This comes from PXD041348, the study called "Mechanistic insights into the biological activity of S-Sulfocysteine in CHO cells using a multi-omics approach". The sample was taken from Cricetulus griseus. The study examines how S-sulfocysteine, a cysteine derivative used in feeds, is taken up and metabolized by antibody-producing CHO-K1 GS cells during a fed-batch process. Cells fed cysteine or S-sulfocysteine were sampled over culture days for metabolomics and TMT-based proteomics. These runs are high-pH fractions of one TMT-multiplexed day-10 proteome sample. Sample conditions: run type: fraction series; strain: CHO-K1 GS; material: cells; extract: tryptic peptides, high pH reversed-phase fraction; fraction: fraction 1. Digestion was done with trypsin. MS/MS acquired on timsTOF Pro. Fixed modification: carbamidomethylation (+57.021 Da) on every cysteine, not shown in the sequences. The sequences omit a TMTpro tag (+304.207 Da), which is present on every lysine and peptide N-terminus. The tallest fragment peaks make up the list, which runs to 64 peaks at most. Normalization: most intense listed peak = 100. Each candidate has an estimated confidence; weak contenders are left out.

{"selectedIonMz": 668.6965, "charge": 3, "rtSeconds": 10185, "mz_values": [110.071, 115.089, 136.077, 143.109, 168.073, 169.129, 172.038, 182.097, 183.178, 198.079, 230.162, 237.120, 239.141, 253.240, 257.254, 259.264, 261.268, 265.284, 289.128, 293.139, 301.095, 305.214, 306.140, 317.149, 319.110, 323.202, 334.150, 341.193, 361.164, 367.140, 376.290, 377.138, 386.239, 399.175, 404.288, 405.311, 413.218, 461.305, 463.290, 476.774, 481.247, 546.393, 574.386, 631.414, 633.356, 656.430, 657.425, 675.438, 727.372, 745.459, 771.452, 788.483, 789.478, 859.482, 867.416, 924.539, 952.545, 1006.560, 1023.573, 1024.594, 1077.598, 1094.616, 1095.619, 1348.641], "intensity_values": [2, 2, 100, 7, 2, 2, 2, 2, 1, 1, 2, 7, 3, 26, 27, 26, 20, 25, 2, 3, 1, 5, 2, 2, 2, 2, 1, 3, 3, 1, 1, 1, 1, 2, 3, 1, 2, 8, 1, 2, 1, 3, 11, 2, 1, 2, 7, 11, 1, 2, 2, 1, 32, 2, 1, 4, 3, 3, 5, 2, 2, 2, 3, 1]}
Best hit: VGLTNYAAAYCTGLLL
Confidence in the match: 0.99
Other possibilities: none in contention
Modifications: only the fixed ones; Chemical formula: C85[13C]7H147N19[15N]2O26S; Explained intensity: 48%; Cleavages seen: 8 of 15; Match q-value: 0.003; Stretches of unproven order: A9-L16
Identified fragments:
404.288 → b1
461.305 → b2
574.386 → b3
675.438 → b4
789.478 → b5
952.545 → b6
1023.573 → b7
1094.616 → b8
657.425 → b4-H2O
1006.560 → b7-NH3
1077.598 → b8-NH3
376.290 → a1
546.393 → a3
301.095 → int CTG-H2O
319.110 → int CTG
136.077 → immonium Y
305.214 → tag ion